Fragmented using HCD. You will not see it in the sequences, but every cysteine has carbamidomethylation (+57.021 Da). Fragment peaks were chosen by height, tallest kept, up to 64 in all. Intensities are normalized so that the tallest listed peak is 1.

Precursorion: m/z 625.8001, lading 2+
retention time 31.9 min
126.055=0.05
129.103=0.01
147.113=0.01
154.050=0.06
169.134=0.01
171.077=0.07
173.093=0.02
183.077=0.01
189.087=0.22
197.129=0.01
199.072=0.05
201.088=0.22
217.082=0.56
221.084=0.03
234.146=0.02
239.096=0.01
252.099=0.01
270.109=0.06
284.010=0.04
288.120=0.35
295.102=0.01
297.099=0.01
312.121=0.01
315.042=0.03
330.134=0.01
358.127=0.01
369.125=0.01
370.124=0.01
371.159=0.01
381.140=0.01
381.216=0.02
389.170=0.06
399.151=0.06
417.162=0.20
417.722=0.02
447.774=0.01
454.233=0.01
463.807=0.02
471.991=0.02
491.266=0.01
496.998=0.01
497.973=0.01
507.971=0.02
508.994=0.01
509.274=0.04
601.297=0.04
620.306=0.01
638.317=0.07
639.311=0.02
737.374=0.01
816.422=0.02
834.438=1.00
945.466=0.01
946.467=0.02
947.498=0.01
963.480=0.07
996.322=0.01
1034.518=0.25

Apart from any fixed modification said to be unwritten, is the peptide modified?
No reportable modification.

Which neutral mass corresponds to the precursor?
The m/z less the proton mass (1.00728), all multiplied by 2, is 1249.586 Da.

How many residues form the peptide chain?
Residues: 11.

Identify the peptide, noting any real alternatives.
SEAEPVEQFSK (prob. 0.99)

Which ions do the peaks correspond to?
y1-H2O: 129.103
y1: 147.113
internal PV-CO: 169.134
internal EA-CO: 173.093
internal EA-H2O: 183.077
a2: 189.087
internal PV: 197.129
b2-H2O: 199.072
internal EA: 201.088
b2: 217.082
y2: 234.146
b3-H2O: 270.109
b3: 288.120
y3: 381.216
a4: 389.170
b4-H2O: 399.151
b4: 417.162
y7^2+: 417.722
internal PVEQ: 454.233
y4-H2O: 491.266
y4: 509.274
internal PVEQF: 601.297
y5-H2O: 620.306
y5: 638.317
y7-H2O: 816.422
y7: 834.438
y8-H2O: 945.466
y8: 963.480
y9: 1034.518

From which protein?
Trafficking protein particle complex subunit 8 (TRAPPC8, Q9Y2L5), residues 155 to 165.